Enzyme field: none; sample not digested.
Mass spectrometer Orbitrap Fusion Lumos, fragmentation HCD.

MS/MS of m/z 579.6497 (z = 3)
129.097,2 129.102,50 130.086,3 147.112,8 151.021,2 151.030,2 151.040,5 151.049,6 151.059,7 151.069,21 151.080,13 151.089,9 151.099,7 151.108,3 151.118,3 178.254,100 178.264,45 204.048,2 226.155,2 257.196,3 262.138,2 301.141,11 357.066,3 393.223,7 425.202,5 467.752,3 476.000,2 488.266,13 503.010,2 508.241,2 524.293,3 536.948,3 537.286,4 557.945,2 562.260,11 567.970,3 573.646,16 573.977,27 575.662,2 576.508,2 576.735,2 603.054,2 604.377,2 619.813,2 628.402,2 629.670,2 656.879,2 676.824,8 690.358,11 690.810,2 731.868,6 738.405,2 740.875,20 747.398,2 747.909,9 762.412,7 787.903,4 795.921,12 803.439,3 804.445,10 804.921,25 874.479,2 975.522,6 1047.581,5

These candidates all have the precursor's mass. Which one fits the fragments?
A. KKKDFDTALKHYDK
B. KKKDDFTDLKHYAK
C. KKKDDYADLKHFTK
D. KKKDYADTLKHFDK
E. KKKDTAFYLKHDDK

A, i.e. KKKDFDTALKHYDK.

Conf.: 0.99
Assigned peaks:
y1 147.112
y2 262.138
y3 425.202
y4 562.260
y5 690.358
y6 803.439
y7 874.479
y8 975.522
y8++ 488.266
y11++ 676.824
y12++ 740.875
y13++ 804.921
y13+++ 536.948
b2 257.196
b2++ 129.102
b6 762.412
b8++ 467.752
b9 1047.581
b9++ 524.293
b11++ 656.879
b12++ 738.405
b13++ 795.921
y1-NH3 130.086
y6-H2O++ 393.223
y12-H2O++ 731.868
prec-H2O+++ 573.646
prec-NH3+++ 573.977
y13+++ isotope 537.286